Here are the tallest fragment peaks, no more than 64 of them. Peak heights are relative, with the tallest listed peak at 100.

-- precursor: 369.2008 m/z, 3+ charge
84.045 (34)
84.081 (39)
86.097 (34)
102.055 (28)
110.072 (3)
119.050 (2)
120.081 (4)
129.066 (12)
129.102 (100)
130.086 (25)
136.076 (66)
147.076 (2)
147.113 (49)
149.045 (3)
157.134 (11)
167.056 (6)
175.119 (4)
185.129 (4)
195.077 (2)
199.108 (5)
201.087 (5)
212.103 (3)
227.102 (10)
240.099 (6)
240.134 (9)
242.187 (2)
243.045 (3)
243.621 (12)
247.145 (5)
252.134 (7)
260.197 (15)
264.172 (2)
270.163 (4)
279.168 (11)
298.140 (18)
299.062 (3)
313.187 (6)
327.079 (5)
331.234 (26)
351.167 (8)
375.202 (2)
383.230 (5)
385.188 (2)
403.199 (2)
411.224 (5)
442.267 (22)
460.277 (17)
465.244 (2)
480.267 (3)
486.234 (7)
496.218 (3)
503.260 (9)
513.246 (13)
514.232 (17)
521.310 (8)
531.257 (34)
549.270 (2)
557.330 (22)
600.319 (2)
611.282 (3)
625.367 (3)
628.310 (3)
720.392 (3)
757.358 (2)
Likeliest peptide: EQKYPEAIK [confident, 99%]
Modified residues: none | Monoisotopic mass: 1104.5815 Da | Error: -0.9 ppm | Bonds covered: 6 of 8 | Residues the ladder does not order: E1-K3
Ions assigned: 147.113 y1 +K, 260.197 y2 +I, 331.234 y3 +A, 460.277 y4 +E, 557.330 y5 +P, 279.168 y5(2+), 720.392 y6 +Y, 549.270 b4, 129.102 y1-H2O, 130.086 y1-NH3, 242.187 y2-H2O, 442.267 y4-H2O, 270.163 y5-H2O(2+), 480.267 y8-NH3(2+), 240.099 b2-H2O, 531.257 b4-H2O, 628.310 b5-H2O, 757.358 b6-H2O, 102.055 a1, 157.134 int. AI-CO, 185.129 int. AI, 199.108 int. PE-CO, 201.087 int. EA, 227.102 int. PE, 298.140 int. PEA, 411.224 int. PEAI, 84.045 Imm-E-H2O, 84.081 Imm-K-NH3, 86.097 Imm-L/I, 136.076 Imm-Y

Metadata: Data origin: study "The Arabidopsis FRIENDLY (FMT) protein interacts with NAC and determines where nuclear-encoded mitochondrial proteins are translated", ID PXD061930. Sample species: Arabidopsis thaliana. Sample conditions: material: seedlings; time: 8 days growth, 6 h biotin labelling; medium: liquid medium; extract: streptavidin-purified biotinylated proteins, on-bead trypsin digest. Proteins were cut into peptides with trypsin. Measured on Q Exactive Plus.